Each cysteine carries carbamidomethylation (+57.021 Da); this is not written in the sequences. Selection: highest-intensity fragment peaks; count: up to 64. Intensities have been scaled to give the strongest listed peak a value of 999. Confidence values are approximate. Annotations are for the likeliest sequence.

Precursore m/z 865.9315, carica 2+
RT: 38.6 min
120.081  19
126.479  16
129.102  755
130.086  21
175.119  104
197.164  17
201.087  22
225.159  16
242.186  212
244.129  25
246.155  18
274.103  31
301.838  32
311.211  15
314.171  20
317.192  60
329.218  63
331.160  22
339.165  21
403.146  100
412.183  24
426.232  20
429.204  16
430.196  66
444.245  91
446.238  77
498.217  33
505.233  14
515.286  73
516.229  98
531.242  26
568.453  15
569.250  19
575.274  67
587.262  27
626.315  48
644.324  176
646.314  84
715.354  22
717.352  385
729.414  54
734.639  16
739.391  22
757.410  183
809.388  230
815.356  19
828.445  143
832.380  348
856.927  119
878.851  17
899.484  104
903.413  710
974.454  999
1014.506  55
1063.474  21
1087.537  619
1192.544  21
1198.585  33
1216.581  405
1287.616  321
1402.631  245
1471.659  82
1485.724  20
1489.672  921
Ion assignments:
- y(1) +R, 175.119
- y(2) +A, 246.155
- y(3) +A, 317.192
- y(4) +E, 446.238
- y(5) +E, 575.274
- y(6) +A, 646.314
- y(7) +A, 717.352
- y(8) +D, 832.380
- y(9) +A, 903.413
- y(10) +A, 974.454
- y(11) +L, 1087.537
- y(12) +E, 1216.581
- y(13) +A, 1287.616
- y(14) +D, 1402.631
- y(15) +S, 1489.672
- y(16)^2+ +K, 809.388
- b(2) +LK, 242.186
- b(3) +S, 329.218
- b(4) +D, 444.245
- b(5) +A, 515.286
- b(6) +E, 644.324
- b(7) +L, 757.410
- b(8) +A, 828.445
- b(9) +A, 899.484
- b(10) +D, 1014.506
- y(4)-17, 429.204
- y(8)-17, 815.356
- y(15)-18, 1471.659
- b(2)-17, 225.159
- b(3)-18, 311.211
- b(4)-18, 426.232
- b(6)-18, 626.315
- b(7)-18, 739.391
- a(7), 729.414
- parent-18^2+, 856.927
- internal AE, 201.087
- internal SDA, 274.103
- internal AEL, 314.171
- internal KSD, 331.160
- internal SDAE, 403.146
Candidate: LKSDAELAADAAEEAAR
ID confidence: 99%
Formula: C71H119N21O29
Monoisotopic mass: 1729.8483 Da
Error: +0.1 ppm
Explained intensity: 84%
Source protein: TUG ubiquitin-like domain-containing protein (SMACR_04581, A0A8S9A758)
Precursor neutral mass: 1729.848 Da

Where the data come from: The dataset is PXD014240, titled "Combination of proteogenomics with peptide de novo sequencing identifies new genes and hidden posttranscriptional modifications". Sample origin: Sordaria macrospora. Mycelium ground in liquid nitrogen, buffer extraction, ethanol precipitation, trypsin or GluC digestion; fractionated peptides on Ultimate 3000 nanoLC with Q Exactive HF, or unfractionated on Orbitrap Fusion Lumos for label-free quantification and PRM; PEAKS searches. Experimental condition: strain: R19027 (wild type); genotype: wild type; genome: PRJNA391581; material: mycelium; time: 7 days; medium: BMM liquid medium; method: trypsin digestion, pH 8. Cleaved with trypsin.